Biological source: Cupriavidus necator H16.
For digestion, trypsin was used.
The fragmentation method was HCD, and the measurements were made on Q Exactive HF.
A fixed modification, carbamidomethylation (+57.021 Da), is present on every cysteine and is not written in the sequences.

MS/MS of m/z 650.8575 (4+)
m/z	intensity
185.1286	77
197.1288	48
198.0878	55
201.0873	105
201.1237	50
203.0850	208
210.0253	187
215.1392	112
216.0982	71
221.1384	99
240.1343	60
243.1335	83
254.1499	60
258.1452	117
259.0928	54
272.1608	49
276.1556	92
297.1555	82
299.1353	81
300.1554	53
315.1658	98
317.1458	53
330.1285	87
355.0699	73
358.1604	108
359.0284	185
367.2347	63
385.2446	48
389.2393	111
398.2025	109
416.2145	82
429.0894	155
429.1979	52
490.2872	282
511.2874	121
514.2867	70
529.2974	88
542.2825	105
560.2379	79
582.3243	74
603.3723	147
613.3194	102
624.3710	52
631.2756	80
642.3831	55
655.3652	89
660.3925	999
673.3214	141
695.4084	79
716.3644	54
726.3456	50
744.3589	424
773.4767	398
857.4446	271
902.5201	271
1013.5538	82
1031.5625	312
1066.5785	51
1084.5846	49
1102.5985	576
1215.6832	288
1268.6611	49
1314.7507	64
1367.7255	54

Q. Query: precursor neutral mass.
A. 2599.401 Da, obtained as 4 × (m/z − 1.00728).

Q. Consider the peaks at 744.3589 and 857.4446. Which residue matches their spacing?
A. gap=113.0857; residue=leucine or isoleucine (L/I); residue mass=113.0841

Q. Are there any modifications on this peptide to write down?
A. No, nothing to report.

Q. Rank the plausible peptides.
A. AMLEDIAILTGGTVIAEEIGLTLEK
How sure: 99%
Other possibilities: none

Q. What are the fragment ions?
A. internal IA = 185.1286, internal LT-H2O = 197.1288, internal TGG-H2O = 198.0878, internal AE = 201.0873, internal TV = 201.1237, b2 = 203.0850, internal LT = 215.1392, internal TGG = 216.0982, internal LE = 243.1335, internal LTG-H2O = 254.1499, y2-H2O = 258.1452, internal EE = 259.0928, internal LTG = 272.1608, y2 = 276.1556, internal DIA = 300.1554, internal GGTV = 315.1658, internal TGGT = 317.1458, internal AEE = 330.1285, internal LED = 358.1604, internal ILTG = 385.2446, y3 = 389.2393, internal EDIA = 429.1979, y4 = 490.2872, b5 = 560.2379, y5 = 603.3723, y6-H2O = 642.3831, y6 = 660.3925, b6 = 673.3214, a7 = 716.3644, b7-H2O = 726.3456, b7 = 744.3589, y7 = 773.4767, b8 = 857.4446, y8 = 902.5201, y9-H2O = 1013.5538, y9 = 1031.5625, y10-H2O = 1084.5846, y10 = 1102.5985, y11 = 1215.6832, b13-H2O = 1268.6611, y12 = 1314.7507, b14-H2O = 1367.7255

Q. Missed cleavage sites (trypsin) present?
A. No.

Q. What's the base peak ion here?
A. The ion y6 accounts for m/z 660.3925: the last 6 residues (GLTLEK), charge 1+.

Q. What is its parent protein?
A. Chaperonin GroEL (groEL, Q0KDR7), residues 287 to 311.

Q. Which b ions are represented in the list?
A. b2, b5, b6, b7 and b8.